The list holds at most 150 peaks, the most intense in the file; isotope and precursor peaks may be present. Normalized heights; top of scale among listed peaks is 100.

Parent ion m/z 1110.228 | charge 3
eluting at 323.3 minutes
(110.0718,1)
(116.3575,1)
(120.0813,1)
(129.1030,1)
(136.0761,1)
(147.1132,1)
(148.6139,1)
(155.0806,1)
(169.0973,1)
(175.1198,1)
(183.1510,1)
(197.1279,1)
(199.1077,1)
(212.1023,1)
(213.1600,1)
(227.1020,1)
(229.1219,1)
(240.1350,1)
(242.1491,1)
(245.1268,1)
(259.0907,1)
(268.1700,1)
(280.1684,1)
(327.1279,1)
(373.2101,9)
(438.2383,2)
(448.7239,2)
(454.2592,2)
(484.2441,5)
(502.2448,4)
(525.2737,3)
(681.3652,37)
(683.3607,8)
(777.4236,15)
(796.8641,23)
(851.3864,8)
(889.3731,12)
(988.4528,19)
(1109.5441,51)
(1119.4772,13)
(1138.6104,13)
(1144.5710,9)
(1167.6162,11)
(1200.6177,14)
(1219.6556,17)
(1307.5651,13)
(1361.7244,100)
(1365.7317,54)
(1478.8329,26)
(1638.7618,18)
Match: VIISAIEHSTSVAGLVLTTEGMMVEEEEPEK
Confidence in the match: high, 90%
PTMs: none; Matched intensity: 39%; Backbone bonds with an ion: 11 of 30; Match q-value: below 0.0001; From protein: Putative chaperonin cpn60 (BN1205_090700, B6KFE8); Protein positions: 626-656; Precursor neutral mass: 3327.662 Da; Residues the ladder does not order: V1-I2, I3-S11, V12-G14, V16-E20, G21-M22, P29-E30
Peaks accounted for: 110.0718 imm. H | 129.1030 y1-H2O | 147.1132 y1 | 199.1077 internal-EP-CO | 213.1600 b2 | 227.1020 internal-EP | 242.1491 internal-AGL | 259.0907 internal-EE | 373.2101 y3 | 484.2441 y4-H2O | 502.2448 y4 | 683.3607 b14++ | 889.3731 y7 | 988.4528 y8 | 1119.4772 y9 | 1138.6104 b11 | 1219.6556 b12-H2O | 1307.5651 y11 | 1365.7317 b14 | 1478.8329 b15

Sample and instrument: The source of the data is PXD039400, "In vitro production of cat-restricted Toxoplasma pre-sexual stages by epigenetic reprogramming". Species listed for the study: Homo sapiens and Toxoplasma gondii RH. The sample: strain: RH AP2XII-1 mAID / AP2XI-2 mAID; material: infected human foreskin fibroblast cells; genotype: AP2XII-1 and AP2XI-2 conditional double knockdown (auxin-inducible degron); treatment: indole-3-acetic acid (AP2 depletion); time: 48 h; medium: DMEM with 10% fetal bovine serum. The proteins underwent trypsin digestion. Analysis was carried out on Q Exactive HF.